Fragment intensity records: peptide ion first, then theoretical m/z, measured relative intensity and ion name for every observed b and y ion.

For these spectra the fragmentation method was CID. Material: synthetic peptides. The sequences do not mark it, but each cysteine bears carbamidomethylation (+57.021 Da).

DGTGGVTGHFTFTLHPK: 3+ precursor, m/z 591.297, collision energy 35
244.17 <6> (y2), 274.10 <10> (b3), 331.12 <4> (b4), 371.72 <2> (y6++), 381.22 <2> (y3)
487.21 <4> (b6), 494.31 <4> (y4), 495.77 <4> (y8++), 515.73 <4> (b11++), 564.30 <6> (y9++)
592.81 <2> (y10++), 595.36 <2> (y5), 643.34 <45> (y11++), 692.87 <18> (y12++), 721.38 <41> (y13++)
742.42 <12> (y6), 749.89 <100> (y14++), 764.86 <12> (b15++), 800.42 <12> (y15++), 813.39 <2> (b16++)
843.47 <8> (y7), 990.54 <2> (y8)

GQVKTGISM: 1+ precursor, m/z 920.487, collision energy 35
285.16 <8> (b3), 413.25 <8> (b4), 508.24 <3> (y5), 514.30 <22> (b5), 571.32 <8> (b6)
636.34 <34> (y6), 684.40 <100> (b7), 735.41 <25> (y7), 771.44 <34> (b8)

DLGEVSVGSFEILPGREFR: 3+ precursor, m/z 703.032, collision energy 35
229.12 <5> (b2), 286.14 <6> (b3), 322.19 <4> (y2), 381.21 <4> (y6++), 415.18 <12> (b4)
437.75 <2> (y7++), 494.29 <2> (y8++), 514.25 <13> (b5), 601.28 <3> (b6), 632.35 <4> (y10++)
664.35 <3> (y5), 675.86 <8> (y11++), 753.91 <18> (y13++), 757.37 <2> (b8), 761.41 <1> (y6)
797.42 <100> (y14++), 846.96 <79> (y15++), 893.45 <1> (b17++), 911.48 <11> (y16++), 939.99 <97> (y17++)

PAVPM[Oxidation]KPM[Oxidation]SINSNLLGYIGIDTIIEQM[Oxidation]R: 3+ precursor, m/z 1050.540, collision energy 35
322.15 <2> (y2), 369.20 <3> (b7++), 442.72 <1> (b8++), 450.21 <8> (y3), 486.24 <2> (b9++)
512.25 <4> (b5), 542.78 <5> (b10++), 579.26 <24> (y4), 596.31 <2> (y10++), 599.80 <3> (b11++)
640.35 <6> (b6), 643.32 <5> (b12++), 652.85 <3> (y11++), 692.34 <26> (y5), 700.34 <3> (b13++)
734.38 <6> (y12++), 737.40 <2> (b7), 756.88 <9> (b14++), 762.89 <6> (y13++), 805.42 <23> (y6)
813.42 <17> (b15++), 819.43 <9> (y14++), 841.93 <6> (b16++), 875.97 <9> (y15++), 884.44 <7> (b8)
906.47 <23> (y7), 923.47 <34> (b17++), 933.00 <3> (y16++), 971.47 <30> (b9), 976.51 <14> (y17++)
980.01 <49> (b18++), 1008.52 <25> (b19++), 1021.50 <48> (y8), 1033.53 <25> (y18++), 1065.06 <5> (b20++)
1084.55 <12> (b10), 1090.07 <5> (y19++), 1122.57 <5> (b21++), 1133.59 <4> (y20++), 1134.58 <21> (y9)
1173.10 <5> (b22++), 1191.60 <100> (y10), 1198.60 <8> (b11), 1207.11 <10> (y21++), 1229.64 <17> (b23++)
1255.64 <11> (y22++), 1285.63 <13> (b12), 1304.69 <28> (y11), 1319.68 <15> (y23++), 1350.70 <13> (b25++)
1393.20 <2> (y24++), 1399.67 <2> (b13), 1414.73 <6> (b26++), 1441.73 <5> (y25++), 1467.75 <7> (y12)
1491.26 <3> (y26++), 1512.75 <6> (b14), 1524.77 <21> (y13), 1526.78 <23> (y27++), 1625.84 <2> (b15)
1637.86 <4> (y14), 1682.86 <2> (b16), 1750.94 <2> (y15), 1864.98 <1> (y16)

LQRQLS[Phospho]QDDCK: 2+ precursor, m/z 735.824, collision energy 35
242.15 <3> (b2), 307.14 <100> (y2), 398.25 <10> (b3), 422.17 <35> (y3), 473.17 <1> (y7++)
526.31 <13> (b4), 537.20 <13> (y4), 582.76 <2> (b9++), 615.25 <14> (y9++), 639.39 <52> (b5)
662.77 <5> (b10++), 665.26 <26> (y5), 679.28 <21> (y10++), 806.39 <1> (b6), 832.25 <21> (y6)
934.45 <4> (b7), 945.34 <3> (y7), 1049.48 <21> (b8), 1164.50 <66> (b9), 1229.50 <1> (y9)
1324.54 <5> (b10)

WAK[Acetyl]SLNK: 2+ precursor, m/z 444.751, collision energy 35
147.11 <4> (y1), 231.14 <2> (y4++), 258.12 <25> (b2), 261.16 <8> (y2), 316.19 <2> (y5++)
351.71 <1> (y6++), 374.24 <3> (y3), 428.23 <27> (b3), 461.27 <28> (y4), 515.26 <2> (b4)
628.35 <3> (b5), 631.38 <100> (y5), 702.41 <35> (y6), 742.39 <7> (b6)

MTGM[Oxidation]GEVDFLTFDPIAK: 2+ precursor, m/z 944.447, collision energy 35
331.23 <1> (y3), 428.29 <64> (y4), 437.15 <7> (b4), 494.17 <3> (b5), 526.29 <1> (y9++)
543.31 <30> (y5), 583.81 <1> (y10++), 623.22 <11> (b6), 690.38 <32> (y6), 722.28 <14> (b7)
791.43 <100> (y7), 799.89 <5> (y14++), 828.40 <39> (y15++), 837.31 <18> (b8), 878.93 <7> (y16++)
904.51 <47> (y8), 984.38 <11> (b9), 1051.58 <34> (y9), 1097.46 <25> (b10), 1166.61 <70> (y10)
1198.51 <11> (b11), 1265.68 <45> (y11), 1345.58 <14> (b12), 1394.72 <7> (y12), 1451.74 <25> (y13)
1460.61 <39> (b13), 1655.80 <3> (y15), 1670.74 <7> (b15), 1741.78 <6> (b16)